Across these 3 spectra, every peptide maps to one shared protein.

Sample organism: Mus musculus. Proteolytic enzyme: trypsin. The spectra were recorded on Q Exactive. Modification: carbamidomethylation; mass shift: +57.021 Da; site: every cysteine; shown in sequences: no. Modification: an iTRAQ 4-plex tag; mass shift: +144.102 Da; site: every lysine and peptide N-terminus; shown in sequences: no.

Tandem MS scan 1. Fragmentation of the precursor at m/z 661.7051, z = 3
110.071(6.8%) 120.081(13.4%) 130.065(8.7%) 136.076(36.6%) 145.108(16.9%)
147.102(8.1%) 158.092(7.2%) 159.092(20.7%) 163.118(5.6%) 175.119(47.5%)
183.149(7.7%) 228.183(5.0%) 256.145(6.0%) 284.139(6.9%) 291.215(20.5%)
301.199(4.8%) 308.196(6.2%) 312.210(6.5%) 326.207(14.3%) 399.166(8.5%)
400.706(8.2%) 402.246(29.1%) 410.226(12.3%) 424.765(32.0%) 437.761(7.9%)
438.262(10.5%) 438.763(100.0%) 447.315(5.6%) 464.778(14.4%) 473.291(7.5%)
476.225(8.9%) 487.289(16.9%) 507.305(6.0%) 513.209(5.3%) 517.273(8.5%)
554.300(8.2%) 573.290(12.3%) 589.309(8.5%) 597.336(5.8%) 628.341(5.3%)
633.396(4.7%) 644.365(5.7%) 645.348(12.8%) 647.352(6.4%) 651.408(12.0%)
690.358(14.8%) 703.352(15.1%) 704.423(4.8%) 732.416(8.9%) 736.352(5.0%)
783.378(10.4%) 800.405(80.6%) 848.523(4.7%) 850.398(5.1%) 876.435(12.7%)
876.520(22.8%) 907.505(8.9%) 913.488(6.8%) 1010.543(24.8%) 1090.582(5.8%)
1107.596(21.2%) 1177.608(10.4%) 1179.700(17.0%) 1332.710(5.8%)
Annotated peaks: y(1) +R = 175.12; y(3) +NL = 402.25; y(4) +D = 517.27; y(5) +W = 703.35; y(6) +P = 800.41; y(6) 2+ = 400.71; y(7) +I = 913.49; y(8) +P = 1010.54; y(9) +P = 1107.60; y(9) 2+ = 554.30; y(11) +PQ = 1332.71; b(3) +FSK = 651.41; b(3) 2+ = 326.21; b(5) +PQ = 876.52; b(5) 2+ = 438.76; b(6) 2+ +P = 487.29; y(1)-NH3 = 158.09; y(6)-NH3 = 783.38; b(3)-H2O = 633.40; a(5) = 848.52; internal-PW-CO = 256.15; internal-PW = 284.14; internal-PPI = 308.20; internal-PWD = 399.17; internal-PWDN = 513.21; Imm-F = 120.08; Imm-W = 159.09; cleaved tag = 145.11
Likeliest peptide: FSKPQPPIPWDNLR 99%

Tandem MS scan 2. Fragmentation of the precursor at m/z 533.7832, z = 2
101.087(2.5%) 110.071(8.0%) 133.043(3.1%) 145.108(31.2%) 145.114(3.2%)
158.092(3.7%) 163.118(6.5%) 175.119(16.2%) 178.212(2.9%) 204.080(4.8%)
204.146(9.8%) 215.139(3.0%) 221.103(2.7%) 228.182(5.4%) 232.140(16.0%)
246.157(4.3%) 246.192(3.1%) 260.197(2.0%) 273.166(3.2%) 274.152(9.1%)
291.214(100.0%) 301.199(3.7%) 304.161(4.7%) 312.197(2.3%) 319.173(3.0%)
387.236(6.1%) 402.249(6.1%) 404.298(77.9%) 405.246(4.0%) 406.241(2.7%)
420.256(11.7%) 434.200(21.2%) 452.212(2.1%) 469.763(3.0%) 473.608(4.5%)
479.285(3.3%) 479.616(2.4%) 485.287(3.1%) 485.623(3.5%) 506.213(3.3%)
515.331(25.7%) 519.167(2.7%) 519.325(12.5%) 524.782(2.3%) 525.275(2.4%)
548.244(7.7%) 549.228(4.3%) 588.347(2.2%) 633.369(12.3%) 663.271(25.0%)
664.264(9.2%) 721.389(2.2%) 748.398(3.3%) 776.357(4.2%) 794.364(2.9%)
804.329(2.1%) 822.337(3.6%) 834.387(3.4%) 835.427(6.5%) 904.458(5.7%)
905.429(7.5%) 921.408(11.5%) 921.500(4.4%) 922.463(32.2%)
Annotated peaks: y(1) +K = 291.21; y(2) +L = 404.30; y(3) +D = 519.33; y(4) +N = 633.37; y(5) +D = 748.40; y(6) +S = 835.43; b(1) +S = 232.14; b(2) +S = 319.17; b(3) +D = 434.20; b(4) +N = 548.24; b(5) +D = 663.27; b(6) +L = 776.36; a(1) = 204.15; precursor-H2O 2+ = 524.78; precursor-NH3 2+ = 525.28; cleaved tag = 145.11
Likeliest peptide: SSDNDLK 99%

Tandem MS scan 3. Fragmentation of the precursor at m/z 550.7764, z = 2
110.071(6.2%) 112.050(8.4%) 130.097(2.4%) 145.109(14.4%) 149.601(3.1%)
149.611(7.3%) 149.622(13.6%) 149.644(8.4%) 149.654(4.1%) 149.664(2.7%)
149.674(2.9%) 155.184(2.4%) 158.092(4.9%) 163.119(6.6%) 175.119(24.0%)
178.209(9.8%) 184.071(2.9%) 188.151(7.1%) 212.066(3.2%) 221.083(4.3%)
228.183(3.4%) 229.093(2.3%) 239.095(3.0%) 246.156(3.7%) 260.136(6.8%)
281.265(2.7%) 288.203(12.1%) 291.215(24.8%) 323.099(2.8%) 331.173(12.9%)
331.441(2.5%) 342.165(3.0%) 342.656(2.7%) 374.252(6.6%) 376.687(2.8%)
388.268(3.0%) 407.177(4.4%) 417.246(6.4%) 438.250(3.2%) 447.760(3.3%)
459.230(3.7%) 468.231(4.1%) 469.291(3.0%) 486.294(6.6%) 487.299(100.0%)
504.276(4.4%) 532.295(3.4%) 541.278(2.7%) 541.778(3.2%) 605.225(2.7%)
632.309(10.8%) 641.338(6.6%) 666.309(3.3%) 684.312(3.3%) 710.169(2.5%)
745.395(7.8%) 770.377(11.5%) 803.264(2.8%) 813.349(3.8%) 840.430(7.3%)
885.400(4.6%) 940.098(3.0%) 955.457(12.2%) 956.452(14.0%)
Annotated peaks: y(1) +R = 175.12; y(2) +I = 288.20; y(3) +E = 417.25; y(6) +HTD = 770.38; y(7) +D = 885.40; b(2) +AD = 331.17; b(3) +H = 468.23; b(5) +TD = 684.31; b(5) 2+ = 342.66; b(6) +E = 813.35; b(6) 2+ = 407.18; y(1)-NH3 = 158.09; y(6)-H2O 2+ = 376.69; a(1) = 188.15; Imm-H = 110.07; cleaved tag = 145.11
Likeliest peptide: ADHTDEIR 99%

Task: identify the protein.
Carboxylesterase 5A (Ces5a, Q6AW46).

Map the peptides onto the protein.
FSKPQPPIPWDNLR (72-85), SSDNDLK (262-268), ADHTDEIR (452-459).

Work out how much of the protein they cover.
29 of 575 amino acid residues (5%).